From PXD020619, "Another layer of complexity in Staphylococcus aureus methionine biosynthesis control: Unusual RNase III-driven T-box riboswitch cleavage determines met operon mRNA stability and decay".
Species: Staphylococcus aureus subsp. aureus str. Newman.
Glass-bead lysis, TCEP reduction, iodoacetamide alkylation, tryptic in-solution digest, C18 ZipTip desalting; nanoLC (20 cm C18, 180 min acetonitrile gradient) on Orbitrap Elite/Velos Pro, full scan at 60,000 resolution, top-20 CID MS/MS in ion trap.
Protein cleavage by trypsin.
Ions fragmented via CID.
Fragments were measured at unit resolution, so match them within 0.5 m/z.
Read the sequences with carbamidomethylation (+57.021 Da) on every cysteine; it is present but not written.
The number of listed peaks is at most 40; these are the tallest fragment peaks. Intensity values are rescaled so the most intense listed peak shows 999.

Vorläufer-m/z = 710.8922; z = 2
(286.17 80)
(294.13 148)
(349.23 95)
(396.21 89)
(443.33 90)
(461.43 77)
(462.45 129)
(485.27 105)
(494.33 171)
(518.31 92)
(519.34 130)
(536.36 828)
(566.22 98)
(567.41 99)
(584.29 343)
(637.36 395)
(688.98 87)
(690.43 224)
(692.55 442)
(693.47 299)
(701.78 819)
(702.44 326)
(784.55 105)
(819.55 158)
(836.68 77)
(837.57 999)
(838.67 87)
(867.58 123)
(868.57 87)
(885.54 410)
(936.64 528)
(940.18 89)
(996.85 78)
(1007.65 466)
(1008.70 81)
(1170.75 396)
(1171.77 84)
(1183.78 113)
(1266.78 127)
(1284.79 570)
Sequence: K[Label:13C(6)15N(2)]NYAVEATPGNLK[Label:13C(6)15N(2)] [very strong]
Formula: C50[13C]12H101N13[15N]4O20
Bonds covered: 8 of 12
Protein's organism: Staphylococcus aureus
Measured neutral mass: 1419.770 Da
Identified fragments: b3-H2O = 396.21, b8++ = 443.33, b4 = 485.27, y5-H2O = 518.31, y5-NH3 = 519.34, y5 = 536.36, b5-NH3 = 567.41, b5 = 584.29, y6 = 637.36, y7-H2O = 690.43, precursor-H2O++ = 701.78, b7 = 784.55, y8-H2O = 819.55, y8 = 837.57, y8 13C = 838.67, b8-H2O = 867.58, b8 = 885.54, y9 = 936.64, y10 = 1007.65, y10 13C = 1008.70, y11 = 1170.75, y11 13C = 1171.77, b12 = 1266.78, y12 = 1284.79